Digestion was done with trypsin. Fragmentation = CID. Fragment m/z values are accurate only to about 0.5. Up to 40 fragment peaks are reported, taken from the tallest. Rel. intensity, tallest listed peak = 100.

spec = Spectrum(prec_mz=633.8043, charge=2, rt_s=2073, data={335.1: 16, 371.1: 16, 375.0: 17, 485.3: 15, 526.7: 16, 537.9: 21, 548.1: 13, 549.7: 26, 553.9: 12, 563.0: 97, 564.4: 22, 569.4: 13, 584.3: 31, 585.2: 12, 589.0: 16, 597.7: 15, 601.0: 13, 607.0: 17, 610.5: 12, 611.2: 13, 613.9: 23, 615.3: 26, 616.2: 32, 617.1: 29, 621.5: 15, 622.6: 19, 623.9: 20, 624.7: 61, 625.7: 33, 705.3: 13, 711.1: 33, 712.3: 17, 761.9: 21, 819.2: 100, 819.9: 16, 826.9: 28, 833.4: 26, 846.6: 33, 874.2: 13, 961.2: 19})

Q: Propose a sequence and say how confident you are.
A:
- AAYSYYNVSTK (confidence 0.99)

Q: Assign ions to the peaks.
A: 335.1 = y3, 548.1 = y5, 711.1 = y6, 874.2 = y7, 961.2 = y8, 563.0 = y9++, 375.0 = b4-H2O, 537.9 = b5-H2O, 624.7 = precursor-H2O++, 712.3 = y6 iso1